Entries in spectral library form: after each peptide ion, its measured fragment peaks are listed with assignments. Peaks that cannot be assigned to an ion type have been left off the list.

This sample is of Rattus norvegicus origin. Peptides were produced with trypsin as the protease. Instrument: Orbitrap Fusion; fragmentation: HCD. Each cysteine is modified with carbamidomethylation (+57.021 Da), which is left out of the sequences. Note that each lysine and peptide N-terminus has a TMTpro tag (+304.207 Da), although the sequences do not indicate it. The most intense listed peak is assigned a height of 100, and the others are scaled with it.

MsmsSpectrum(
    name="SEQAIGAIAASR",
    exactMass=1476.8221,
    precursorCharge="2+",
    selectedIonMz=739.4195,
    mass=[158.092, 175.119, 242.150, 245.125, 262.151, 305.214, 313.187, 316.162, 333.188, 364.252, 387.199, 392.247, 404.225, 521.289, 645.368, 649.348, 720.385, 758.451, 829.489, 833.469, 890.490, 957.546, 961.528, 1086.588],
    rel_int=[22, 100, 15, 23, 14, 33, 14, 13, 14, 12, 9, 28, 23, 24, 26, 38, 47, 16, 14, 15, 17, 16, 23, 10],
    annotation=["y1-NH3", "y1", "int. AIG", "y2-NH3", "y2", "cleaved tag", "int. QAI", "y3-NH3", "y3", "a1", "y4-NH3", "b1", "y4", "b2", "y7", "b3", "b4", "y8", "y9", "b5", "b6", "y10", "b7", "y11"]
)
Probability: 99%

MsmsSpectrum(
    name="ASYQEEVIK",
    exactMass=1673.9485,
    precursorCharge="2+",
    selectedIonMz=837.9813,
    mass=[136.076, 259.092, 305.214, 348.257, 376.252, 387.151, 435.288, 451.320, 463.283, 564.404, 598.352, 608.337, 626.347, 663.472, 726.411, 754.405, 792.514, 828.974, 829.470, 855.454, 883.448, 921.557, 984.496, 1012.490, 1032.591, 1049.614, 1083.565, 1111.559, 1212.676, 1224.642, 1299.713],
    rel_int=[4, 4, 43, 31, 57, 7, 6, 100, 34, 51, 13, 7, 24, 25, 9, 34, 17, 4, 6, 6, 32, 17, 10, 73, 5, 11, 7, 60, 6, 26, 9],
    annotation=["imm(Y)", "int. EE", "cleaved tag", "a1", "b1", "int. QEE", "a2", "y1", "b2", "y2", "a3", "b3-H2O", "b3", "y3", "a4", "b4", "y4", "p-H2O(2+)", "p-NH3(2+)", "a5", "b5", "y5", "a6", "b6", "y6-NH3", "y6", "a7", "b7", "y7", "b8", "y8"]
)
Probability: 99%

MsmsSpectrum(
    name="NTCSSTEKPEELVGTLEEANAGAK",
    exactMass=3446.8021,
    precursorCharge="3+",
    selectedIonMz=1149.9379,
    mass=[305.215, 356.146, 419.258, 451.320, 520.306, 522.357, 579.378, 650.416, 680.337, 750.393, 758.899, 764.459, 767.366, 835.494, 871.946, 936.468, 955.444, 964.535, 993.010, 1042.545, 1084.489, 1093.579, 1112.576, 1121.580, 1178.122, 1364.733, 1516.787],
    rel_int=[48, 16, 30, 100, 13, 27, 89, 55, 11, 11, 75, 45, 9, 25, 23, 53, 10, 17, 64, 45, 22, 22, 25, 18, 10, 32, 23],
    annotation=["cleaved tag", "int. PEE", "b1", "y1", "b2", "y2", "y3", "y4", "b3", "b8-NH3(2+)", "b8(2+)", "y5", "b4", "y6", "b10(2+)", "b11(2+)", "b6", "y7", "b12(2+)", "b13(2+)", "b7", "y8", "b15-H2O(2+)", "b15(2+)", "b16(2+)", "y11", "b8"]
)
Probability: 99%

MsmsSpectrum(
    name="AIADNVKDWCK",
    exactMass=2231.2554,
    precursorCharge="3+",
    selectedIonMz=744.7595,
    mass=[305.214, 348.257, 376.252, 451.320, 461.341, 489.336, 548.336, 560.373, 611.351, 660.911, 672.884, 673.385, 675.400, 718.424, 761.447, 779.439, 779.940, 789.443, 797.430, 811.464, 860.516, 872.471, 872.972, 888.512, 912.457],
    rel_int=[68, 29, 100, 54, 11, 48, 8, 25, 40, 8, 6, 7, 55, 27, 10, 9, 11, 31, 53, 5, 8, 5, 8, 20, 29],
    annotation=["cleaved tag", "a1", "b1", "y1", "a2", "b2", "int. KD", "b3", "y2", "b7(2+)", "y5(2+)", "y5(2+) isotope", "b4", "b8(2+)", "a5", "y7(2+)", "y7(2+) isotope", "b5", "y3", "b9(2+)", "a6", "y9(2+)", "y9(2+) isotope", "b6", "y4"]
)
Probability: 99%